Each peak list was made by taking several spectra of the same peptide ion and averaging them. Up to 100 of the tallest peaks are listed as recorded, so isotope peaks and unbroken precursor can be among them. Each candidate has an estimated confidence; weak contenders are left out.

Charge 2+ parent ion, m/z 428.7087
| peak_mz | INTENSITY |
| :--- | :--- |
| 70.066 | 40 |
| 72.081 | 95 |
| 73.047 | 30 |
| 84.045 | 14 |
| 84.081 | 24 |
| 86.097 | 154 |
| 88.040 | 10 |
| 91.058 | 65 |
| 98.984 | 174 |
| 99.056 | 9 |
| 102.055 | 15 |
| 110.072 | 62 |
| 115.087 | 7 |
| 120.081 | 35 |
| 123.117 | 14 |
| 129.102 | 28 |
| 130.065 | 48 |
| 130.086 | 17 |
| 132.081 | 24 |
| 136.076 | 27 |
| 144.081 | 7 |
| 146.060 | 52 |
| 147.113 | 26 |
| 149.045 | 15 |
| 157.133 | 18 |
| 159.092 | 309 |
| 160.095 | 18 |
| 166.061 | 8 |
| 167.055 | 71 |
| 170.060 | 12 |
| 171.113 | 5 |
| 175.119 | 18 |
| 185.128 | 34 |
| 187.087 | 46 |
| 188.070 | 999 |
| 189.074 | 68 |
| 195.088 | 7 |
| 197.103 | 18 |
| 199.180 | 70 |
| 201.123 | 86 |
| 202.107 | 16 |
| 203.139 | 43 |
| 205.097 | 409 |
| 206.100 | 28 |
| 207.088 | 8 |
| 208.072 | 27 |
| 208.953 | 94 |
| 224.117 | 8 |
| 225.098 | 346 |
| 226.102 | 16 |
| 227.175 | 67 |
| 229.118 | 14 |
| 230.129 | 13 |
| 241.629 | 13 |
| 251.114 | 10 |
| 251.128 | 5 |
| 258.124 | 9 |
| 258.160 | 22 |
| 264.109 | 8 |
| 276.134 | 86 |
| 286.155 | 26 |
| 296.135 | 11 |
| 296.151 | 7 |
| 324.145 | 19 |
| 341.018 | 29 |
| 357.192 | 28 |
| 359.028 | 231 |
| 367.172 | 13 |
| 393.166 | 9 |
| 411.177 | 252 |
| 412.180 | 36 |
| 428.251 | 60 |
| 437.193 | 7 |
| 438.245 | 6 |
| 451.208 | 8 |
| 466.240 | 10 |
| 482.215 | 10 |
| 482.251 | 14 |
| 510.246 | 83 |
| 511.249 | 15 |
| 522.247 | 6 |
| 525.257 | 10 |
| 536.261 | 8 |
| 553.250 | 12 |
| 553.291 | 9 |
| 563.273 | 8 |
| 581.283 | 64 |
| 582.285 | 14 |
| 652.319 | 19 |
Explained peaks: {"205.097": "y1", "276.134": "y2", "225.098": "b2", "411.177": "b3", "510.246": "b4", "581.283": "b5", "652.319": "b6", "187.087": "y1-H2O", "258.124": "y2-H2O", "207.088": "b2-H2O", "393.166": "b3-H2O", "563.273": "b5-H2O", "197.103": "a2", "482.251": "a4", "553.291": "a5", "357.192": "internal WVA", "72.081": "immonium V", "110.072": "immonium H", "159.092": "immonium W", "160.095": "immonium W 13C", "206.100": "y1 13C", "226.102": "b2 13C", "412.180": "b3 13C", "511.249": "b4 13C", "582.285": "b5 13C"}
Proposed sequence: SHWVAAW (confident, 99%)
Modified residues: none; Chemical formula: C42H53N11O9; Theoretical neutral mass: 855.4028 Da; Intensity explained: 40%; Residues whose order the peaks leave open: S1-H2

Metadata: The sample was prepared from Escherichia coli. Fragmented by HCD.